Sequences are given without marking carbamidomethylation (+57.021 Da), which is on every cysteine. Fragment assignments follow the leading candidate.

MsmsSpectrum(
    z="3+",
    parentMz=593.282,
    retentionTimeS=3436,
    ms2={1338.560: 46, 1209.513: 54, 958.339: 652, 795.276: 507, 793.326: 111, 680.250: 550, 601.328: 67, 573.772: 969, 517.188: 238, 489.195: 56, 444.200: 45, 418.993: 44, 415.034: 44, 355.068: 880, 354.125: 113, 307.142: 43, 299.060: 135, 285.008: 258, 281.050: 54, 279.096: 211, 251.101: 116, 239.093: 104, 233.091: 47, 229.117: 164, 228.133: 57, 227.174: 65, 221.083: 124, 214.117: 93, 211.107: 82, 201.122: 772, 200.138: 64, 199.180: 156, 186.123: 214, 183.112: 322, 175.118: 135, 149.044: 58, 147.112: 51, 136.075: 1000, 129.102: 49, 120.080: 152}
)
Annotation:
mz,ion
147.11,y1
307.14,y2
444.20,y3
793.33,y6
1209.51,y10
1338.56,y11
227.17,b2
129.10,y1-H2O
199.18,a2
136.08,immonium Y
Putative peptide: ILNVESTDIGEYHCK (confidence 95%)
Modifications: only the fixed ones; Chemical formula: C76H120N20O27S; Calculated monoisotopic mass: 1776.8352 Da; Protein: Titin (Ttn, A2ASS6); Peptide ends: one end was not made by the enzyme; Order taken from the database: N3-V4, S6-I9, G10-Y12

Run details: The sample is from Mus musculus. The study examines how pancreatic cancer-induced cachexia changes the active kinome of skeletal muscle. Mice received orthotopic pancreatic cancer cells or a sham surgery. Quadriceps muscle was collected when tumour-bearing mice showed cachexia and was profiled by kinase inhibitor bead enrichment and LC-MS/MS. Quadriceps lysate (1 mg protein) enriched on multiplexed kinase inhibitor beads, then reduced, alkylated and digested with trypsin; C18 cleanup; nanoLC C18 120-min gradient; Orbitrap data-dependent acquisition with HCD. Conditions of this sample: strain: C57BL/6J; material: quadriceps muscle; extract: multiplexed kinase inhibitor bead enrichment. Digested with trypsin. Instrument: Q Exactive HF (fragmentation by HCD).